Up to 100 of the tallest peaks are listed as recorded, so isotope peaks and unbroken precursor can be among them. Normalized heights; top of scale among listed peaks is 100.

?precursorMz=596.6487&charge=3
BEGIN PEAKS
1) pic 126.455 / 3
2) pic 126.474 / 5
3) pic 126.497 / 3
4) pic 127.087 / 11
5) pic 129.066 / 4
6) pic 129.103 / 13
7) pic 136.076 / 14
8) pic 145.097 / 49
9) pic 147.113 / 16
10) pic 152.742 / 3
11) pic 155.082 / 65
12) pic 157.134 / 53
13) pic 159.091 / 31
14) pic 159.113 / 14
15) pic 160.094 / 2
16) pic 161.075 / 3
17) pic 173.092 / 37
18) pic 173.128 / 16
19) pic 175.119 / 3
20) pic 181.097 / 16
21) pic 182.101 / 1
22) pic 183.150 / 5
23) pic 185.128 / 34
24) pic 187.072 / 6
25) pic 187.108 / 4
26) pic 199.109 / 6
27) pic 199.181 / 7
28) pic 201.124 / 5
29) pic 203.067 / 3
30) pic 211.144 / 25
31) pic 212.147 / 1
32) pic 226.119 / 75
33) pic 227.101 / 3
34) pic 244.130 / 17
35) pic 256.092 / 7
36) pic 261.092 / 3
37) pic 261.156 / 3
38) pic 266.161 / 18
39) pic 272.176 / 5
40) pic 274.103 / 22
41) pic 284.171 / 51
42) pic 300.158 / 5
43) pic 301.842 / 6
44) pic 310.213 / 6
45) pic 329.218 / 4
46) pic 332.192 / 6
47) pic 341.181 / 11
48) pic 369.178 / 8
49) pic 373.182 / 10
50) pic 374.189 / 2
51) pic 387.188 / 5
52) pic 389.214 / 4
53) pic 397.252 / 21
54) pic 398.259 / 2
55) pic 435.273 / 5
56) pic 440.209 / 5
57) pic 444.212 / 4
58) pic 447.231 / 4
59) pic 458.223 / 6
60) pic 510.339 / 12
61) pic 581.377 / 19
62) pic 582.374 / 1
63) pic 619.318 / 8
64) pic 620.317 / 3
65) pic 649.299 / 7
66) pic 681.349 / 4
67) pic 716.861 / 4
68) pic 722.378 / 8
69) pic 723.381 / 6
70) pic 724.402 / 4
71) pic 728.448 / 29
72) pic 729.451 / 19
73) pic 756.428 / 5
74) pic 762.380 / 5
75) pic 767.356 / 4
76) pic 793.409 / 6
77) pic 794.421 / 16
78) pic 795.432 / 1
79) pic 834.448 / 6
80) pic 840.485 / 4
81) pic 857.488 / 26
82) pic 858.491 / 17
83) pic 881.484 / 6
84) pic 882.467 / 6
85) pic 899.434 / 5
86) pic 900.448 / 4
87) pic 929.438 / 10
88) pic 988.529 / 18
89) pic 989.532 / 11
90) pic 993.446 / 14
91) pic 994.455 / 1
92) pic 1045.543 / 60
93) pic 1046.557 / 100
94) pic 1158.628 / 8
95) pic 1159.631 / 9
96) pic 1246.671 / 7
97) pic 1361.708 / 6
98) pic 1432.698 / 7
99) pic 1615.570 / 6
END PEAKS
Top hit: ATAIADSLGMEFALIHK
Match confidence: confident
PTMs: none; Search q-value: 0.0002; Protein: ribose-phosphate diphosphokinase (SMACR_02469, A0A8S8ZNB0); Protein positions: 269-285; Protein's organism: Sordaria macrospora; Residues whose order the peaks leave open: A1-T2, I4-S7
Matched peaks: 147.11 y1+, 284.17 y2+, 397.25 y3+, 510.34 y4+, 581.38 y5+, 728.45 y6+, 857.49 y7+, 988.53 y8+, 1045.54 y9+, 1158.63 y10+, 173.09 b2+, 244.13 b3+, 129.10 y1-H2O+, 266.16 y2-H2O+, 155.08 b2-H2O+, 226.12 b3-H2O+, 145.10 a2+, 157.13 AI-CO internal, 173.13 SL-CO internal, 185.13 AI internal, 187.07 AD internal, 201.12 SL internal, 203.07 DS internal, 256.09 ADS-H2O internal, 261.09 ME internal, 274.10 ADS internal, 300.16 IAD internal, 387.19 IADS internal, 435.27 ALIH internal, 398.26 y3+ M+1, 729.45 y6+ M+1, 858.49 y7+ M+1, 989.53 y8+ M+1, 1159.63 y10+ M+1

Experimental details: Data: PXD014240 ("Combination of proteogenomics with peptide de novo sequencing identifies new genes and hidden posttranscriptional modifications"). Taxon: Sordaria macrospora. Conditions of this sample: strain: R19027 (wild type); genotype: wild type; genome: PRJNA391581; material: mycelium; time: 7 days; medium: BMM liquid medium; method: trypsin digestion, pH 8. Digestion of the proteins employed trypsin.